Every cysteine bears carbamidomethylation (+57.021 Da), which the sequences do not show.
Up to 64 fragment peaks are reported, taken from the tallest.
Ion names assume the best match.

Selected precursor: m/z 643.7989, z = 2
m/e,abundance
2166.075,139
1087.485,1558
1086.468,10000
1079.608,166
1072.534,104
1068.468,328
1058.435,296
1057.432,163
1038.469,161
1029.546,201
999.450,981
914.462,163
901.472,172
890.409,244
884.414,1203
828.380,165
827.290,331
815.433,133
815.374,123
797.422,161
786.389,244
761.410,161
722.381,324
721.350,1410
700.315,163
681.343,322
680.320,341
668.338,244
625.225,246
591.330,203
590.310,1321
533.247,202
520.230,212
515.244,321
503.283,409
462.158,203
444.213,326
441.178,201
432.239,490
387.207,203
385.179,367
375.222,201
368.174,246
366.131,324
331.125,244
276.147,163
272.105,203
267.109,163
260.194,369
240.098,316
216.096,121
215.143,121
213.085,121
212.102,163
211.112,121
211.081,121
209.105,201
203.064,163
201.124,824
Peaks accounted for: b2 at 201.12 | int(SD) at 203.06 | int(SAG) at 216.10 | y2 at 260.19 | int(SAGD) at 331.13 | y3 at 375.22 | b4-H2O at 385.18 | y4 at 432.24 | y5 at 503.28 | y6 at 590.31 | y7 at 721.35 | y8 at 884.41 | y9 at 999.45 | y10-H2O at 1068.47 | y10 at 1086.47
Best hit: SISDYMSAGDIK (0.99)
Elemental formula: C54H87N13O21S | Bond coverage: 9 of 11 | Order not fixed by the main ion series: S1-I2, I11-K12

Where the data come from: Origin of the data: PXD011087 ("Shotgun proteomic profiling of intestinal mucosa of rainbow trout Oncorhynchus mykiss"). The specimen is from Oncorhynchus mykiss. The sample: material: posterior intestinal mucosa; treatment: Yersinia ruckeri biotype 2 (A7959-11) bath exposure; time: 3 days post exposure; extract: FASP tryptic digest. Digestion was done with trypsin. Recorded on TripleTOF 5600.